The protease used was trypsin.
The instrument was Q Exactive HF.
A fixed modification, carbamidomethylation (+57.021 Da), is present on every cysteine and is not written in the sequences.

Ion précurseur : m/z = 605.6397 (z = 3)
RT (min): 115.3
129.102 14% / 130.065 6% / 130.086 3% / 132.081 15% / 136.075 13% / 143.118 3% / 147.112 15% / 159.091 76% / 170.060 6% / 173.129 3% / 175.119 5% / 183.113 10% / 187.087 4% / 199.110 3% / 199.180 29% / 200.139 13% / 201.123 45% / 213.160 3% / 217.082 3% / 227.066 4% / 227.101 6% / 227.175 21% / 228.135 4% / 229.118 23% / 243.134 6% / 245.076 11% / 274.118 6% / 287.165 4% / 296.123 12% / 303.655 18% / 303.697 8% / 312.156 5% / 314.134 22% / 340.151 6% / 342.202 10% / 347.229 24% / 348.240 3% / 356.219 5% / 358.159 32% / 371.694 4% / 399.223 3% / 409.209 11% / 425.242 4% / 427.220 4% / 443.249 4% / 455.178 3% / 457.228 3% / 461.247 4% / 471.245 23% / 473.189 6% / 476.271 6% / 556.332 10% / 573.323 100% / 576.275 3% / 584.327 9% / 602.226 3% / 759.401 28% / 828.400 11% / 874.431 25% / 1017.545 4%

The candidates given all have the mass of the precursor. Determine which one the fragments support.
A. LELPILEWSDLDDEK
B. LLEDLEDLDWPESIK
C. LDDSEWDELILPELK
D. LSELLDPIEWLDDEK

Choice B (LLEDLEDLDWPESIK). Series b and y, matched ions: 3 for A, 12 for B, 2 for C and 4 for D.

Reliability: 99%
Labelled peaks:
573.323 → y5
159.091 → W immonium
201.123 → int SI
358.159 → int LED
199.180 → a2
759.401 → y6
874.431 → y7
347.229 → y3
471.245 → b4
229.118 → int DL
314.134 → int PES
227.175 → b2
147.112 → y1
129.102 → y1-H2O
296.123 → int PES-H2O
245.076 → int ED
828.400 → b7
183.113 → int SI-H2O
556.332 → a5
584.327 → b5
227.101 → int PE
243.134 → int LE
340.151 → int LED-H2O
473.189 → int DLED
476.271 → y4
356.219 → b3
443.249 → a4
287.165 → y5^2
227.066 → int ED-H2O
427.220 → int PESI
371.694 → y6-NH3^2
217.082 → int ES
173.129 → int SI-CO
130.086 → y1-NH3